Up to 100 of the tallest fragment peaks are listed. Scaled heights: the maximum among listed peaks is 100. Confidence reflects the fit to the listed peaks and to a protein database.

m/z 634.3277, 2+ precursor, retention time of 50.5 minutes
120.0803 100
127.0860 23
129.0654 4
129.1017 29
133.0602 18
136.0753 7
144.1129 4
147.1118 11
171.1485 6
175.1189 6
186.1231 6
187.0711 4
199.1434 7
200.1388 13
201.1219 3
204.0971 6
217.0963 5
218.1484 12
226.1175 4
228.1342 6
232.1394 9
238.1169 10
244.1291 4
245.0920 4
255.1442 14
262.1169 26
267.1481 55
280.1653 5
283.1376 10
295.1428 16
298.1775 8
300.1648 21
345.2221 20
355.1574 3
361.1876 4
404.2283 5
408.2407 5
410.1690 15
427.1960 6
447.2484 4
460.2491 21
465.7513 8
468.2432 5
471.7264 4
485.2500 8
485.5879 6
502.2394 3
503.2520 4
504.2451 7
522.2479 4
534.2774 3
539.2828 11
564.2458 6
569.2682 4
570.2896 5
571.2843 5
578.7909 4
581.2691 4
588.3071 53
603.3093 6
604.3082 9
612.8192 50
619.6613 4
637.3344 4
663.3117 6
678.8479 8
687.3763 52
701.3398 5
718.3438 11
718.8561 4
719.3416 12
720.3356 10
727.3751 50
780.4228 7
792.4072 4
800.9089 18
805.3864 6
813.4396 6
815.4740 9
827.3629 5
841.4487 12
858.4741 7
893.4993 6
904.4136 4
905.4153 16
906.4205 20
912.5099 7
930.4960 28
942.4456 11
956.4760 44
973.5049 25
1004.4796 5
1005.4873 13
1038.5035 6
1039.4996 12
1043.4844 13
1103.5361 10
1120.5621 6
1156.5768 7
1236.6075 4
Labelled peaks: 175.1189 (y1 +R), 232.1394 (y2 +G), 345.2221 (y3 +L), 460.2491 (y4 +D), 588.3071 (y5 +Q), 687.3763 (y6 +V), 858.4741 (y7 +K[+43.0058]), 973.5049 (y8 +D), 1120.5621 (y9 +F), 295.1428 (b2 +FF), 410.1690 (b3 +D), 581.2691 (b4 +K[+43.0058]), 571.2843 (y5-NH3), 841.4487 (y7-NH3), 956.4760 (y8-NH3), 1103.5361 (y9-NH3), 564.2458 (b4-NH3), 663.3117 (b5-NH3), 905.4153 (b7-H2O), 267.1481 (a2), 200.1388 (int VQ-CO), 228.1342 (int VQ), 120.0803 (Imm-F)
Ranked matches:
* FFDK[+43.0058]VQDLGR (prob. 90%)
Theoretical neutral mass: 1266.6357 Da
Bond coverage: 9 of 9
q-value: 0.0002
Measured neutral mass: 1266.641 Da

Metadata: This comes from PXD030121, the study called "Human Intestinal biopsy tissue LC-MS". Taxon: Homo sapiens. Biopsy ground in liquid nitrogen, TCA/acetone precipitation, urea solubilisation, reduction/alkylation, trypsin digestion; EASY-nLC 1200 nanoflow LC, Orbitrap Exploris 480, label-free. Conditions of this sample: material: colon biopsy tissue; clinical group: severe ulcerative colitis; treatment: none (no infliximab history). Digestion enzyme: trypsin. These are HCD spectra acquired on Orbitrap Exploris 480.